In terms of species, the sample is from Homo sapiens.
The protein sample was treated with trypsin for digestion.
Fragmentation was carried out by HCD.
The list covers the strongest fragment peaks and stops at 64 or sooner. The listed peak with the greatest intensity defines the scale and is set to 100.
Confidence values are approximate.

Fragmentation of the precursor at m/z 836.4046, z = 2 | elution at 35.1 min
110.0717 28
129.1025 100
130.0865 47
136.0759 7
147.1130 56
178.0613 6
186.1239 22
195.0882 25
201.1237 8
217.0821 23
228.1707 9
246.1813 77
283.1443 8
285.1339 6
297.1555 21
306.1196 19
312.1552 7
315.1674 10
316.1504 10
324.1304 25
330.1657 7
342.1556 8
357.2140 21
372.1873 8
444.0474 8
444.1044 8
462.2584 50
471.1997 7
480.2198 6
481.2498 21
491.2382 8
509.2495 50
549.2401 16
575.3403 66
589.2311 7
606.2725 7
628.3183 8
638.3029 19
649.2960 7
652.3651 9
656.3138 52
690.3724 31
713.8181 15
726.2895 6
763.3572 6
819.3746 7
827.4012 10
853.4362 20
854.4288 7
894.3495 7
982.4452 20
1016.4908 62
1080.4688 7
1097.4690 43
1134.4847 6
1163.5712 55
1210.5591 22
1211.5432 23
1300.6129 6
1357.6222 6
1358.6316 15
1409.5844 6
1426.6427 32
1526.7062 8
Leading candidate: GKEGHFYYN[Deamidated]ISEVK
Certainty: 99%
Elemental formula: C77H110N18O24 | Precursor error: +0.4 ppm | Species: Homo sapiens | Measured neutral mass: 1670.795 Da
Explained peaks: 110.0717 (imm(H)), 129.1025 (y1-H2O), 130.0865 (y1-NH3), 136.0759 (imm(Y)), 147.1130 (y1), 186.1239 (b2), 195.0882 (internal GH), 201.1237 (internal IS), 217.0821 (internal SE), 228.1707 (y2-H2O), 246.1813 (y2), 285.1339 (internal HF), 297.1555 (b3-H2O), 306.1196 (internal EGH-H2O), 312.1552 (internal ISE-H2O), 315.1674 (b3), 316.1504 (internal N[Deamidated]IS), 324.1304 (internal EGH), 330.1657 (internal ISE), 342.1556 (internal GHF), 357.2140 (y3-H2O), 372.1873 (b4), 462.2584 (y4), 471.1997 (internal EGHF), 481.2498 (a5), 491.2382 (b5-H2O), 509.2495 (b5), 549.2401 (b9(2+)), 575.3403 (y5), 589.2311 (internal FYYN[Deamidated]), 628.3183 (a6), 638.3029 (b6-H2O), 649.2960 (b11(2+)), 656.3138 (b6), 690.3724 (y6), 713.8181 (b12(2+)), 763.3572 (b13(2+)), 819.3746 (b7), 827.4012 (p-H2O(2+)), 853.4362 (y7), 982.4452 (b8), 1016.4908 (y8), 1097.4690 (b9), 1163.5712 (y9), 1210.5591 (b10), 1300.6129 (y10), 1357.6222 (y11), 1409.5844 (b12-NH3), 1426.6427 (b12)